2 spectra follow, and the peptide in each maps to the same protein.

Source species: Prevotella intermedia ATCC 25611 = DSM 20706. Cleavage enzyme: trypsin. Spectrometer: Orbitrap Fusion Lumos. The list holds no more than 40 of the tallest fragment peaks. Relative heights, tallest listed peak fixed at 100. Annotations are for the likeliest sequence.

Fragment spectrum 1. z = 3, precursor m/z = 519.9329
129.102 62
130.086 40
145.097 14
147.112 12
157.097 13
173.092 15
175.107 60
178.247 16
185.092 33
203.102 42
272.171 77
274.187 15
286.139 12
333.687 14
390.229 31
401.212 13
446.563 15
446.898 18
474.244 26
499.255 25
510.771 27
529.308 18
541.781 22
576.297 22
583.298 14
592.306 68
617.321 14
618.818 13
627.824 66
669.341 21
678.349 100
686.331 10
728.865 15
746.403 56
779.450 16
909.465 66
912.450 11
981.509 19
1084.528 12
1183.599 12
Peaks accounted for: y12^2 (678.349), y2 (272.171), y10^2 (592.306), y11^2 (627.824), a2 (175.107), b2 (203.102), b2-H2O (185.092), y6^2 (390.229), y9^2 (541.781), y12-H2O^2 (669.341), y8 (981.509), y4 (529.308), y6 (779.450), y13^2 (728.865), int(TA) (173.092), y5^2 (333.687), int(TA-CO) (145.097), y10-H2O^2 (583.298), y11-H2O^2 (618.818), y3 (401.212), b3-H2O (286.139), y10 (1183.599)
Proposed sequence: TTTATTSDLHKEPR
Confidence: firm, 99%
Lower-ranked matches: none in contention

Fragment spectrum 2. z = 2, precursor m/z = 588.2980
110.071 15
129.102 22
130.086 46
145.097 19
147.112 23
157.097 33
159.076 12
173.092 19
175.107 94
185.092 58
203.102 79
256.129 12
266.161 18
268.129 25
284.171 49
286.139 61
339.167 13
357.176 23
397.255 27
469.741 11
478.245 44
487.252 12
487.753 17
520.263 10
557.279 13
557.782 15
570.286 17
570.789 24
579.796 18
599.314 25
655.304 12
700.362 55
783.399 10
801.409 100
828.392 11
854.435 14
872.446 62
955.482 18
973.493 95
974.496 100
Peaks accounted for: y9 iso1 (974.496), y7 (801.409), y9 (973.493), a2 (175.107), b2 (203.102), y8 (872.446), b3-H2O (286.139), b2-H2O (185.092), y6 (700.362), y2 (284.171), y1-NH3 (130.086), y9-H2O^2 (478.245), y3 (397.255), y5 (599.314), b4-H2O (357.176), y1 (147.112), y1-H2O (129.102), int(TA-CO) (145.097), int(TA) (173.092), y9-H2O (955.482), y2-H2O (266.161), imm(H) (110.071), y8-H2O (854.435), y9^2 (487.252), y7-H2O (783.399)
Proposed sequence: TTTATTSDLHK
Confidence: firm, 99%
Lower-ranked matches: none in contention

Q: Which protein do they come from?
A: Cell division protein FtsA (ftsA, A0A2M8TW97).

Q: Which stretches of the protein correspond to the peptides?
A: TTTATTSDLHK (396-406), TTTATTSDLHKEPR (396-409).

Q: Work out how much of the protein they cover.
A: That is 14 of 482 residues, so 3%.